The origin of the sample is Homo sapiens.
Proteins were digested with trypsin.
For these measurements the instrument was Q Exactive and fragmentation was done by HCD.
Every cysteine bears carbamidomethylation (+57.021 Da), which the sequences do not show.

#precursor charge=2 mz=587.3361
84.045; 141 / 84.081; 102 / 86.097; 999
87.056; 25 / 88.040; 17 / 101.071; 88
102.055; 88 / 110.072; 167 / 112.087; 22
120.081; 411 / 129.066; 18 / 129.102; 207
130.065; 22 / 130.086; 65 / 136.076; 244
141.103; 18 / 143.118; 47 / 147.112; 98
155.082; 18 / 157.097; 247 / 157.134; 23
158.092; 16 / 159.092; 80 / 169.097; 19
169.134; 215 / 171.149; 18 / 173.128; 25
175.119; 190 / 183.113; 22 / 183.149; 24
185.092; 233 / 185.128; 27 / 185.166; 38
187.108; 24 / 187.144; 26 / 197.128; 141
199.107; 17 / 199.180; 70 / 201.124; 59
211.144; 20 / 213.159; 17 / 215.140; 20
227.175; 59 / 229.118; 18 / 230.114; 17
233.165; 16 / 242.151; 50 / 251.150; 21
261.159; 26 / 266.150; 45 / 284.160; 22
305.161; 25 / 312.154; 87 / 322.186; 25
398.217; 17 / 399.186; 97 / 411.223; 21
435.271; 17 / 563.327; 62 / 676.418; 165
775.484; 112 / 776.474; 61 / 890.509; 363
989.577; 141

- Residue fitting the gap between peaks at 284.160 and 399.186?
  Delta = 115.026; match: aspartate (D) (residue mass 115.027).

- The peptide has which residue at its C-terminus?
  The residue is arginine (R).

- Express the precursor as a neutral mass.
  By the relation M = (m/z − 1.00728) × 2, M is 1172.658 Da.

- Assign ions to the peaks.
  [(84.045, "Q-NH3 immonium"), (86.097, "L/I immonium"), (88.040, "D immonium"), (101.071, "Q immonium"), (112.087, "R-NH3 immonium"), (120.081, "F immonium"), (157.097, "a2"), (158.092, "y1-NH3"), (169.134, "PV-CO internal"), (175.119, "y1"), (185.092, "b2"), (185.166, "VL-CO internal"), (197.128, "PV internal"), (213.159, "VL internal"), (233.165, "IF-CO internal"), (242.151, "LQ internal"), (261.159, "IF internal"), (266.150, "b3-H2O"), (284.160, "b3"), (305.161, "y2-NH3"), (312.154, "PVD internal"), (322.186, "y2"), (399.186, "b4"), (411.223, "PVDV internal"), (435.271, "y3"), (563.327, "y4"), (676.418, "y5"), (775.484, "y6"), (890.509, "y7"), (989.577, "y8")]

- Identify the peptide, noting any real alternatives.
  SPVDVLQIFR, 99%

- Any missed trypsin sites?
  No missed cleavages.

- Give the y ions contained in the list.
  y1, y2, y3, y4, y5, y6, y7 and y8.

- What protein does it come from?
  Protein mono-ADP-ribosyltransferase PARP4 (PARP4, Q9UKK3), residues 407 to 416.